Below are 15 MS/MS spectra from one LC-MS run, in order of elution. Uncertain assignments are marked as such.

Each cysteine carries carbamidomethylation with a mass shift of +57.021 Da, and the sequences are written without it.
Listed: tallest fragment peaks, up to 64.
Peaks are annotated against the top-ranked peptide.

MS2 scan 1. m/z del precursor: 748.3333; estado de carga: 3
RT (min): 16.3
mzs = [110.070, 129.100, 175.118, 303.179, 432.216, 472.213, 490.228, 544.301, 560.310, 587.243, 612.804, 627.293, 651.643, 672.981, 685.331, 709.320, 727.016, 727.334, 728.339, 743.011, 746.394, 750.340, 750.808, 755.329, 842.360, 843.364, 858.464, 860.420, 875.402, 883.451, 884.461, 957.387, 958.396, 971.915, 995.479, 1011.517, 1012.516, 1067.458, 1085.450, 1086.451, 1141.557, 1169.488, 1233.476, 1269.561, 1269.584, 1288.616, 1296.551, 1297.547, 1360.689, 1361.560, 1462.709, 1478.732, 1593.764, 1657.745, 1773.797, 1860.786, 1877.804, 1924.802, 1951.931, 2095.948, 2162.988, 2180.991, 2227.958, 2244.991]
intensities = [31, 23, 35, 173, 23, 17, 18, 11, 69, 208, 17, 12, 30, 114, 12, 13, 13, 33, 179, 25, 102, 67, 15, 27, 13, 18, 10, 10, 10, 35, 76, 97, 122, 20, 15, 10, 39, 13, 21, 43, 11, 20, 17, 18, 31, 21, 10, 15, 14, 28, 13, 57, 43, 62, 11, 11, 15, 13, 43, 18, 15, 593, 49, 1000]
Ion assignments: 175.118 y1; 303.179 y2; 432.216 y3; 560.310 y4; 746.394 y5; 883.451 y6; 1011.517 y7; 472.213 b4; 587.243 b5; 755.329 b7; 842.360 b8; 957.387 b9; 1085.450 b10; 1269.584 y9-NH3; 727.334 a7; 110.070 Imm-H
Peptide: [+42.0106]-ADSRDPASDQM[+15.9949]QHWKEQR
Probability: 0.99
Elemental formula: C91H139N31O34S | Intensity explained: 23% | Bonds covered: 13 of 17 | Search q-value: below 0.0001 | Neutral mass: 2241.978 Da

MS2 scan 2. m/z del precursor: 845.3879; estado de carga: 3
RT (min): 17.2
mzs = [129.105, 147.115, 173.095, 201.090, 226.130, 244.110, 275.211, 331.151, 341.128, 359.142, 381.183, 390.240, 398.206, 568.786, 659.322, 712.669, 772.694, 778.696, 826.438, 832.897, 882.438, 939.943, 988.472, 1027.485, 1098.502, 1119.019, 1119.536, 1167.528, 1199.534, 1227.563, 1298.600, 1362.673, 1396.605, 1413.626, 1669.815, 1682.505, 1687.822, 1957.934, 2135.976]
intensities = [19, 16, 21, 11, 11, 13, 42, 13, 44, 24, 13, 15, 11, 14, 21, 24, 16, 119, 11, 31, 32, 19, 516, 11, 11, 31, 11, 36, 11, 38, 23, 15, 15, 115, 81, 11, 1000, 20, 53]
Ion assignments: 568.786 y9 2+; 1362.673 y11; 832.897 y14 2+; 882.438 y15 2+; 939.943 y16 2+; 988.472 y17 2+; 2135.976 y18; 1119.019 y19 2+; 1167.528 y20 2+; 778.696 y20 3+; 201.090 b2; 226.130 y3-NH3 2+; 1119.536 y9-NH3; 1957.934 y17-H2O; 381.183 b4-H2O; 173.095 a2
Peptide: EAPTCPDVSTNPEPCSLNPHRR
Probability: 0.90
Elemental formula: C103H164N34O37S2 | Intensity explained: 37% | Bonds covered: 9 of 21 | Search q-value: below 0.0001 | Neutral mass: 2533.142 Da
Likely also present: ENAIDRAEQAEADKK [z=2] - 1027.485 b9; 1227.563 b11; 1298.600 b12; 1413.626 b13

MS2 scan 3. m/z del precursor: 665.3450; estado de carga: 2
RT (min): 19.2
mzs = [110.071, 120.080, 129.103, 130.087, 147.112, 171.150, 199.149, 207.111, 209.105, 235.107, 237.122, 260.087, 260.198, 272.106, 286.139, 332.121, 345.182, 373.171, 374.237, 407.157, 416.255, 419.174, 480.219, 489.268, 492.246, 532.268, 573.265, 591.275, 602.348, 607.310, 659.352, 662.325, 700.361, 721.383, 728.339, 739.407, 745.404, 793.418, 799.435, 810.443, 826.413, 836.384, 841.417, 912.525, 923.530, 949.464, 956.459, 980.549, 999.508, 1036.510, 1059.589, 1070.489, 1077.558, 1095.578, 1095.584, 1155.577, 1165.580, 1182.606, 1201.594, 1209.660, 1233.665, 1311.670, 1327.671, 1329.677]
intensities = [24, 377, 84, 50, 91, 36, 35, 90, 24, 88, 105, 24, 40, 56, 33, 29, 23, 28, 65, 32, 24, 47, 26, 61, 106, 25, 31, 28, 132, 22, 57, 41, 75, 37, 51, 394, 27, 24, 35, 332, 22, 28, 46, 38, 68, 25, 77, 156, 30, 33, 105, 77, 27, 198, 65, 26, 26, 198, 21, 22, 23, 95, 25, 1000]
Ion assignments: 147.112 y1; 810.443 y7; 923.530 y8; 980.549 y9; 1095.584 y10; 1182.606 y11; 235.107 b2; 407.157 b4; 129.103 y1-H2O; 130.087 y1-NH3; 793.418 y7-NH3; 1077.558 y10-H2O; 332.121 b3-H2O; 1165.580 b11-H2O; 207.111 a2; 1329.677 precursor; 260.087 internal SDG; 286.139 internal DGI; 373.171 internal SDGI; 120.080 Imm-F
Peptide: FSDGIIFAM[+15.9949]KGK
Probability: 0.99
Elemental formula: C61H96N14O17S | Intensity explained: 53% | Bonds covered: 6 of 11 | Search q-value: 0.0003 | Neutral mass: 1328.675 Da

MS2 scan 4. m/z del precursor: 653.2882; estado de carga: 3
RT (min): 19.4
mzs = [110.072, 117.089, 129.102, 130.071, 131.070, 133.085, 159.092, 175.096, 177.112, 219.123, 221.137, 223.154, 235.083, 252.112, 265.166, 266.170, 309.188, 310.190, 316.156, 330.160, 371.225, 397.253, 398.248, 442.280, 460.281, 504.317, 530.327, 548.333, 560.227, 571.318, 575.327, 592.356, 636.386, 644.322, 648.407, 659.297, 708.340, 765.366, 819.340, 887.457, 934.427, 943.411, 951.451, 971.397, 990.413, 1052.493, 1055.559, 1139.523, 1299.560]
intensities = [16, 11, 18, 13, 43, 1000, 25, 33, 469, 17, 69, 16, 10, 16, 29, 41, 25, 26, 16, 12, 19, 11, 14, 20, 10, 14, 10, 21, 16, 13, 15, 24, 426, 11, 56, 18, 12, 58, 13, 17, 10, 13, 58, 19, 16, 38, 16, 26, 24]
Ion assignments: 708.340 y5; 765.366 y6; 951.451 y7; 1052.493 y8; 1139.523 y9; 1299.560 y10; 252.112 b2; 560.227 b5; 659.297 b6; 330.160 b6 2+; 819.340 b7; 129.102 y1-H2O; 934.427 y7-NH3; 235.083 b2-NH3; 110.072 Imm-H; 159.092 Imm-W
Peptide: NHGHNVCSTWGNFHYK
Probability: 0.90
Elemental formula: C86H116N28O24S | Intensity explained: 13% | Bonds covered: 8 of 15 | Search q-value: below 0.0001 | Neutral mass: 1956.843 Da

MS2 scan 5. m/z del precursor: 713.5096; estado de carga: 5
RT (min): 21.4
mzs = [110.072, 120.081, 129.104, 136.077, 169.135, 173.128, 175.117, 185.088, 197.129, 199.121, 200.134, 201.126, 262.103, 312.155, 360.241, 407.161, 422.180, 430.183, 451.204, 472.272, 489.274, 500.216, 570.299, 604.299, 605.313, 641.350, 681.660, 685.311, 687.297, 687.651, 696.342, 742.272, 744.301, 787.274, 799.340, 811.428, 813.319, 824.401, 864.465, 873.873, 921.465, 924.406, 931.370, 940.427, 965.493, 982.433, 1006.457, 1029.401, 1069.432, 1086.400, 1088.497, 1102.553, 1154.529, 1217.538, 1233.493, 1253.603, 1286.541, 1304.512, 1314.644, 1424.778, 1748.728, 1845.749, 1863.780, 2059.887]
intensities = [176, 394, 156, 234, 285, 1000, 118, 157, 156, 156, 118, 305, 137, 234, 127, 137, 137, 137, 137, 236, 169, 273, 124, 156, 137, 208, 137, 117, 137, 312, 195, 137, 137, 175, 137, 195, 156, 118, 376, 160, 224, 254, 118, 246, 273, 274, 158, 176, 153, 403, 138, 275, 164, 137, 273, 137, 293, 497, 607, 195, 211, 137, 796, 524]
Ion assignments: 175.117 y1; 360.241 y3; 489.274 y4; 604.299 y5; 864.465 y7; 965.493 y8; 1102.553 y9; 1314.644 y11; 1748.728 y15; 1863.780 y16; 2059.887 y18; 687.297 y18 3+; 201.126 b2; 1286.541 b12; 1845.749 y16-H2O; 173.128 a2; 197.129 internal PV; 312.155 internal PVD; 110.072 Imm-H; 120.081 Imm-F
Peptide: SLSEADSHCLEGFAPVDGCGCPDHTFLDEKGR
Probability: 0.90
Elemental formula: C148H223N43O54S3 | Intensity explained: 44% | Bonds covered: 13 of 31 | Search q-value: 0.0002 | Neutral mass: 3562.512 Da

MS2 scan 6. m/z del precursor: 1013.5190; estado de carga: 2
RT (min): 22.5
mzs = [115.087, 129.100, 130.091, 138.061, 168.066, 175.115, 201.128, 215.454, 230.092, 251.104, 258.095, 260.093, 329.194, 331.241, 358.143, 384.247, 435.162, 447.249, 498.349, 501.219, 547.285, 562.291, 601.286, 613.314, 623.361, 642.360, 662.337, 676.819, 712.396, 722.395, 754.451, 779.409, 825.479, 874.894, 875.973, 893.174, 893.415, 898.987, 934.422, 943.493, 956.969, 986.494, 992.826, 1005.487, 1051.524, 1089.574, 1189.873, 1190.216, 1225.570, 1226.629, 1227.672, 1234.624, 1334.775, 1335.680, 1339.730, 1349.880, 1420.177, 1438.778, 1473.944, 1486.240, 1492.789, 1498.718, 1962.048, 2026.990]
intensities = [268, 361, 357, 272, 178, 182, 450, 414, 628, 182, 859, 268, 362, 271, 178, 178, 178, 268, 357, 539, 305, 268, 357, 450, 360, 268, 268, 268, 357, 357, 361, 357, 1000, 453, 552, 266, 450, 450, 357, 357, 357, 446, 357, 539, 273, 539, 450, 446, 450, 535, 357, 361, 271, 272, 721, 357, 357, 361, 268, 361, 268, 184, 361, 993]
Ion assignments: 498.349 y4; 1089.574 y9; 1226.629 y10; 1339.730 y11; 1438.778 y12; 875.973 y15 2+; 501.219 b4; 258.095 b2-H2O
Peptide: M[+15.9949]QPQSVLHSGYFHPLLR
Probability: 0.90
Elemental formula: C92H140N26O24S | Intensity explained: 18% | Bonds covered: 7 of 16 | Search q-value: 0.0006 | Neutral mass: 2025.023 Da

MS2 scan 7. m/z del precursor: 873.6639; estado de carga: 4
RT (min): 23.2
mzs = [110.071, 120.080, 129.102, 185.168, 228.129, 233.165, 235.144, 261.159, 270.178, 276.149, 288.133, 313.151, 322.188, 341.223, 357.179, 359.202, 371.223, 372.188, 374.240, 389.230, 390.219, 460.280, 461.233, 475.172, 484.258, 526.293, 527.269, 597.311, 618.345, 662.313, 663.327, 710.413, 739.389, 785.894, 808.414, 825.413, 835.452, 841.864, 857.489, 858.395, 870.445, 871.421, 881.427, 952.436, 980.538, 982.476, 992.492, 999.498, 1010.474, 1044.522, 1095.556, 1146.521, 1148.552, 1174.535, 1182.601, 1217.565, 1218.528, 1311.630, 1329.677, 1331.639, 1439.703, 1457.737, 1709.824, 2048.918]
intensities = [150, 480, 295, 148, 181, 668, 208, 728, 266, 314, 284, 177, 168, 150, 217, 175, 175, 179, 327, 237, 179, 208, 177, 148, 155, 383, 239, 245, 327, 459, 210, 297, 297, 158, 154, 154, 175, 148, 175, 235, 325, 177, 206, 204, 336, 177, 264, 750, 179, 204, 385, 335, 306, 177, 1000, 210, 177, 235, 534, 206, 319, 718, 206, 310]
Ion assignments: 276.149 y2; 389.230 y3; 526.293 y4; 710.413 y6; 870.445 y7; 999.498 y8; 1146.521 y9; 1217.565 y10; 261.159 b2; 374.240 b3; 952.436 b15 2+; 129.102 y1-H2O; 371.223 y3-H2O; 982.476 y8-NH3; 785.894 b13-H2O 2+; 233.165 a2; 322.188 internal ALH; 372.188 internal SGLN; 110.071 Imm-H; 120.080 Imm-F
Peptide: IFLQDIKKPDCDDWESGLNAM[+15.9949]ECALHLEK
Probability: 0.90
Elemental formula: C151H235N39O50S3 | Intensity explained: 36% | Bonds covered: 11 of 28 | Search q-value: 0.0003 | Neutral mass: 3490.626 Da

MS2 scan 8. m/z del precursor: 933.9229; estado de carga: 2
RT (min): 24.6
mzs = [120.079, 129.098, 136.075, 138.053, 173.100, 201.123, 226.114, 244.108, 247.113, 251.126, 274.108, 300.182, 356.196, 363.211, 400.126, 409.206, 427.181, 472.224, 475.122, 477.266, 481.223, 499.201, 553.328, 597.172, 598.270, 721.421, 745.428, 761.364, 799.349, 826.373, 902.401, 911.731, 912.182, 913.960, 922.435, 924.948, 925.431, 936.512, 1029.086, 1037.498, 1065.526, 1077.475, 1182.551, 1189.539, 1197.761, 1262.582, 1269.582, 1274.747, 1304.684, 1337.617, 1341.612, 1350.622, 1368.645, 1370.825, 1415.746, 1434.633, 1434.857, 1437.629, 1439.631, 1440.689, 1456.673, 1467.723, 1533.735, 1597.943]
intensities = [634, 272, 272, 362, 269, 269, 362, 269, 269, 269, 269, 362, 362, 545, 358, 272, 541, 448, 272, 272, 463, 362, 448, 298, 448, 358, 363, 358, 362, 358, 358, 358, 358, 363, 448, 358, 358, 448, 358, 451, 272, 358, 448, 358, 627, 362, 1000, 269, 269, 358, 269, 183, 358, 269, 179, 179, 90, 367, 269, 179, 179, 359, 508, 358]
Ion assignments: 1182.551 y10; 1269.582 y11; 1368.645 y12; 1467.723 y13; 499.201 b4; 598.270 b5; 120.079 Imm-F
Peptide: DHM[+15.9949]VVSSELDFGNSWK
Probability: 0.90
Elemental formula: C81H119N21O28S | Intensity explained: 16% | Bonds covered: 4 of 15 | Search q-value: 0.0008 | Neutral mass: 1865.831 Da

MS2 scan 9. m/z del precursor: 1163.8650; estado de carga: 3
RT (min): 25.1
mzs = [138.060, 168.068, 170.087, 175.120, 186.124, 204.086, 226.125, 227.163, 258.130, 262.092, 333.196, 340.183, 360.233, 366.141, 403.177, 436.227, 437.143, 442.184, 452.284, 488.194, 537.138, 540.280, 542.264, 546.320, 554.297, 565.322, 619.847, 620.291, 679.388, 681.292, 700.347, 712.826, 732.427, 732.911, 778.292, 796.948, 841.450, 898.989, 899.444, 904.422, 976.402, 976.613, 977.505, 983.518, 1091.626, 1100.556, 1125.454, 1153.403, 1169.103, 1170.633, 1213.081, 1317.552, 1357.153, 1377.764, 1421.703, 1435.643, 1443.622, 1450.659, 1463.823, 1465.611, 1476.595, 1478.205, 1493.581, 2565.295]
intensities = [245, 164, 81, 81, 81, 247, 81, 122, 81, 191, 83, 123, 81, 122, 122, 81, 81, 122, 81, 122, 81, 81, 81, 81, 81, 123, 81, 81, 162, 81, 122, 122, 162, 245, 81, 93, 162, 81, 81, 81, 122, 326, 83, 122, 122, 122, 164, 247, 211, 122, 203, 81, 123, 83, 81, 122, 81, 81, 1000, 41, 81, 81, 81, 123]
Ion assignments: 175.120 y1; 565.322 y4; 976.613 y8; 1091.626 y9; 546.320 y9 2+; 619.847 y10 2+; 1463.823 y13; 898.989 y16 2+; 1169.103 y21 2+; 2565.295 y24; 262.092 b2; 778.292 b6; 1153.403 b10
Peptide: NM[+15.9949]NCIEM[+15.9949]GGNPLENSGFEPGAFDGLKLNYLR
Probability: 0.90
Elemental formula: C149H229N41O50S3 | Intensity explained: 32% | Bonds covered: 11 of 30 | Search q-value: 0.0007 | Neutral mass: 3488.573 Da

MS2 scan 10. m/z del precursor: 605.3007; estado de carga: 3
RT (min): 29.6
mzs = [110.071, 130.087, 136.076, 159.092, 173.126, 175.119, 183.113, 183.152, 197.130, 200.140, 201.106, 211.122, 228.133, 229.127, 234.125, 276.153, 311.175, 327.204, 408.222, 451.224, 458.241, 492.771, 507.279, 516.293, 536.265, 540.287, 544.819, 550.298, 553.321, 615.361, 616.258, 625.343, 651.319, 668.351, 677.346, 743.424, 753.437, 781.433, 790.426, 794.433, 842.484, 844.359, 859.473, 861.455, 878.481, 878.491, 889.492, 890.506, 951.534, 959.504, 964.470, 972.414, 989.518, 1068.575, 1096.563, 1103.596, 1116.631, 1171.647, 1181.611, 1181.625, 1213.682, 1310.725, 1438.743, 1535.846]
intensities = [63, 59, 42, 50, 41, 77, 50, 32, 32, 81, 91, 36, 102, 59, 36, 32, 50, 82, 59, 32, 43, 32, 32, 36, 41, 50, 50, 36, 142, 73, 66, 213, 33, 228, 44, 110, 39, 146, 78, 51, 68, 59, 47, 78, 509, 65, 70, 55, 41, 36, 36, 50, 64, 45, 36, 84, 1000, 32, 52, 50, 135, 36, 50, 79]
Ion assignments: 175.119 y1; 516.293 y4; 615.361 y5; 743.424 y6; 842.484 y7; 616.258 b5; 844.359 b7; 972.414 b8; 1181.611 y10-NH3; 183.113 b2-H2O; 173.126 a2; 110.071 Imm-H
Peptide: TVHMM[+15.9949]PMQVQVQVNR
Probability: 0.55
Other candidates: TVHM[+15.9949]MPMQVQVQVNR 0.35
Neutral mass: 1812.880 Da

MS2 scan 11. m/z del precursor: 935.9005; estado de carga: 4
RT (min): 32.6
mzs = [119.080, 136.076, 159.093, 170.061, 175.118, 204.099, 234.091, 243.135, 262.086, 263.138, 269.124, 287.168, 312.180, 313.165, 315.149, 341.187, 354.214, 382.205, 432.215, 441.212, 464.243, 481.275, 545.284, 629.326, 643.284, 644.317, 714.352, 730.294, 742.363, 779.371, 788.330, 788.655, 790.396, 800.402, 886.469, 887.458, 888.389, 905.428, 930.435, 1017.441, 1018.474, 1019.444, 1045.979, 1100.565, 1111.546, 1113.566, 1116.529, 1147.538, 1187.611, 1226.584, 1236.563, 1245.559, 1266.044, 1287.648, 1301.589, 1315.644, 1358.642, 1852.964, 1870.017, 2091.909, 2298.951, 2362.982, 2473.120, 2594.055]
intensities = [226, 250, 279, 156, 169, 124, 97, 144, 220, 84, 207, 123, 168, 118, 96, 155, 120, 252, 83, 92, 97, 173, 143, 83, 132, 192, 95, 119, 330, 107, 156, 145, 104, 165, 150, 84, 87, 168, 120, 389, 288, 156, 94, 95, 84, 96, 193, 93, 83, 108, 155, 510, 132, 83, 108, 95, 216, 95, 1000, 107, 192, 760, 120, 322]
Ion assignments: 175.118 y1; 312.180 y2; 441.212 y3; 730.294 y5; 1017.441 y8; 1116.529 y9; 1245.559 y10; 1358.642 y11; 2362.982 y19; 788.330 y19 3+; 2594.055 y22; 262.086 b2; 643.284 b6; 742.363 b7; 905.428 b8; 1147.538 b10; 2298.951 y19-CH4SO; 888.389 b8-NH3; 234.091 a2; 269.124 internal PGN; 136.076 Imm-Y
Peptide: TCPGNLVYLESGSPCM[+15.9949]DTCSHLEVSSLCEEHR
Probability: 0.90
Elemental formula: C151H238N44O57S5 | Intensity explained: 43% | Bonds covered: 14 of 31 | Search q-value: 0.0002 | Neutral mass: 3739.573 Da

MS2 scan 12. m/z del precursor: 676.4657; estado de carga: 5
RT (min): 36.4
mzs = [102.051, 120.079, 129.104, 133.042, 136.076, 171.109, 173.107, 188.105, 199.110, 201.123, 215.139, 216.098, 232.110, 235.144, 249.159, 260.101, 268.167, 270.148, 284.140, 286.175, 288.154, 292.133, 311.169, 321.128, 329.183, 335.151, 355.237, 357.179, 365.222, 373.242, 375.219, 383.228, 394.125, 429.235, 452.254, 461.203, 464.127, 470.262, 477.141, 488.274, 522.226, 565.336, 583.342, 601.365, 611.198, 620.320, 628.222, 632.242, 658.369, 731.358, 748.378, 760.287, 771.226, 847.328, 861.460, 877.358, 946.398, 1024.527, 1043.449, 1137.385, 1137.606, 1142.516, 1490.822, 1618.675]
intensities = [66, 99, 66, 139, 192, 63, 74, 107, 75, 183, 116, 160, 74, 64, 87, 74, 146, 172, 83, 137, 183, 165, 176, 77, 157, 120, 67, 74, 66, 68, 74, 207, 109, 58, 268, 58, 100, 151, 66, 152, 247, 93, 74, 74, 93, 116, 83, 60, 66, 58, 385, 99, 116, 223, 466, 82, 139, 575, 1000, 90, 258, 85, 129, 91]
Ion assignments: 335.151 y2; 632.242 y4; 760.287 y5; 847.328 y6; 946.398 y7; 1043.449 y8; 522.226 y8 2+; 1142.516 y9; 1618.675 y14; 464.127 b4; 611.198 b5; 771.226 b6; 1137.385 b10-H2O; 383.228 internal VPVS; 394.125 internal YDD; 120.079 Imm-F; 133.042 Imm-C(cam); 136.076 Imm-Y
Peptide: MDGCFCPEGTVYDDIGDSGCVPVSQCHCR
Probability: 0.90
Elemental formula: C135H204N40O50S6 | Intensity explained: 35% | Bonds covered: 11 of 28 | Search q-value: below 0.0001 | Neutral mass: 3377.292 Da

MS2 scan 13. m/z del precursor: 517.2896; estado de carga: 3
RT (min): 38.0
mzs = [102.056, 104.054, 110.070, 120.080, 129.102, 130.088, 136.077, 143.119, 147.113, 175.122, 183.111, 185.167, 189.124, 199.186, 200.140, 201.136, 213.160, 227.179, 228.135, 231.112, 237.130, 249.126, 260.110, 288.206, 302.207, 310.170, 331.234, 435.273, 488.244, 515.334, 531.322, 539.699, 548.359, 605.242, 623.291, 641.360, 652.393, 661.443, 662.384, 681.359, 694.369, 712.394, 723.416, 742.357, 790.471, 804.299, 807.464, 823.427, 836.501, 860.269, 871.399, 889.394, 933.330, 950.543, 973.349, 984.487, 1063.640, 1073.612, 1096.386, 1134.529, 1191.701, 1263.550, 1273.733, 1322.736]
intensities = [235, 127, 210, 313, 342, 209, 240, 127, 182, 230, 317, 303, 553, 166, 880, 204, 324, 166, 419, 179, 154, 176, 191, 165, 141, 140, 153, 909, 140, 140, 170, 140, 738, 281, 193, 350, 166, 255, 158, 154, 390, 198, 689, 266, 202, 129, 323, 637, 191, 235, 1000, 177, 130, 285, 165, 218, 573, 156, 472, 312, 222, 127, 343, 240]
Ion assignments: 175.122 y1; 288.206 y2; 515.334 y4; 652.393 y5; 723.416 y6; 836.501 y7; 950.543 y8; 1063.640 y9; 1191.701 y10; 1322.736 y11; 228.135 b2; 200.140 a2; 104.054 Imm-M; 110.070 Imm-H
Peptide: NLMQLNLAHNILR
Probability: 0.99
Elemental formula: C67H116N22O18S | Intensity explained: 25% | Bonds covered: 10 of 12 | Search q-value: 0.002 | Neutral mass: 1548.847 Da

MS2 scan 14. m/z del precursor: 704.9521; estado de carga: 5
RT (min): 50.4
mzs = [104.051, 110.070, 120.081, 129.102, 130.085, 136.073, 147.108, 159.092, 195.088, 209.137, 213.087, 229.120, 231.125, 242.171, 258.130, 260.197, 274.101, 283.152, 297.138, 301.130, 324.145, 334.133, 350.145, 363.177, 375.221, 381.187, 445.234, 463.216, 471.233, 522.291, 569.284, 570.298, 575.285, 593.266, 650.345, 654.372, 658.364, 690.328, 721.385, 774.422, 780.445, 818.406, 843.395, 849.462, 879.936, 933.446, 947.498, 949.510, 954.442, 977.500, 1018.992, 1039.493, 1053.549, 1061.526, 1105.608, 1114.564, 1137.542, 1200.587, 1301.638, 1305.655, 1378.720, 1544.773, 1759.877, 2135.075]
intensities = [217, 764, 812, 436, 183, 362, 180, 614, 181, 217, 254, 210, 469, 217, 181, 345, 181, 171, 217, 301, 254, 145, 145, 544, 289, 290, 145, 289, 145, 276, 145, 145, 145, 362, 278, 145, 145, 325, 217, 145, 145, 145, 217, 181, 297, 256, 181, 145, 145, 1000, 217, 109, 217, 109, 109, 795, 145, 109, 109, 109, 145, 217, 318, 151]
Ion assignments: 260.197 y2; 375.221 y3; 522.291 y4; 650.345 y6; 721.385 y7; 849.462 y8; 977.500 y10; 1114.564 y11; 1544.773 y14; 2135.075 y20; 381.187 b3; 593.266 b5; 297.138 b5 2+; 879.936 b16 2+; 129.102 y1-H2O; 130.085 y1-NH3; 363.177 b3-H2O; 195.088 internal HG; 213.087 internal PD; 274.101 internal SGE; 301.130 internal YH; 324.145 internal WH; 350.145 internal HPD; 471.233 internal AVYH; 104.051 Imm-M; 110.070 Imm-H; 120.081 Imm-F; 136.073 Imm-Y; 159.092 Imm-W
Peptide: DKHPDLPLAVYHVSGEFAMLWHGAQAGAFDLK
Probability: 0.90
Elemental formula: C163H238N42O44S | Intensity explained: 62% | Bonds covered: 13 of 31 | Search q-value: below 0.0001 | Neutral mass: 3519.724 Da

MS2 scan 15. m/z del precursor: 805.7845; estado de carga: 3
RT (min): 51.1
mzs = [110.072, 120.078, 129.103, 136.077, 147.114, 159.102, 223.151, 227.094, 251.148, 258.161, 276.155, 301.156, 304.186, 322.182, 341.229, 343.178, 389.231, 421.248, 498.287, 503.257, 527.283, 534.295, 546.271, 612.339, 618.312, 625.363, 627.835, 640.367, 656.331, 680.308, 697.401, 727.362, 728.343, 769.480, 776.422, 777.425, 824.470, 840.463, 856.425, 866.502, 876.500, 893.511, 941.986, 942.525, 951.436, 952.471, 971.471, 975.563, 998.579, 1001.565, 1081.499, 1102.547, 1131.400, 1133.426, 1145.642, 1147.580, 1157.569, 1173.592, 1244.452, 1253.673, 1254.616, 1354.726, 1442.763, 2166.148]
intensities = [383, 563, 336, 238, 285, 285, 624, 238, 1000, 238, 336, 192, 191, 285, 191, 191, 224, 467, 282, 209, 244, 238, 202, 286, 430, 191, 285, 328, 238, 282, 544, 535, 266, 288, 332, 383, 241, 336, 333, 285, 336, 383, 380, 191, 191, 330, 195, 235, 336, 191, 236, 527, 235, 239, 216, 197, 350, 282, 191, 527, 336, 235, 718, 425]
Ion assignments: 147.114 y1; 276.155 y2; 389.231 y3; 769.480 y7; 1253.673 y11; 1354.726 y12; 251.148 b2; 322.182 b3; 421.248 b4; 776.422 b8; 1001.565 y9-H2O; 1145.642 b12-NH3; 223.151 a2; 110.072 Imm-H; 136.077 Imm-Y
Peptide: HLAVLNGAVVSTPHYSPGLLIEK
Probability: 0.90
Elemental formula: C111H179N29O31 | Intensity explained: 27% | Bonds covered: 10 of 22 | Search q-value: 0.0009 | Neutral mass: 2414.332 Da

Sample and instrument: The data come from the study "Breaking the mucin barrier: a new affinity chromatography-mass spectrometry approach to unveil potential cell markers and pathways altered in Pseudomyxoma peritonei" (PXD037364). Species in the dataset: Homo sapiens and Trypanosoma cruzi cruzi. The enzyme used for digestion was trypsin. Acquisition instrument: TripleTOF 6600.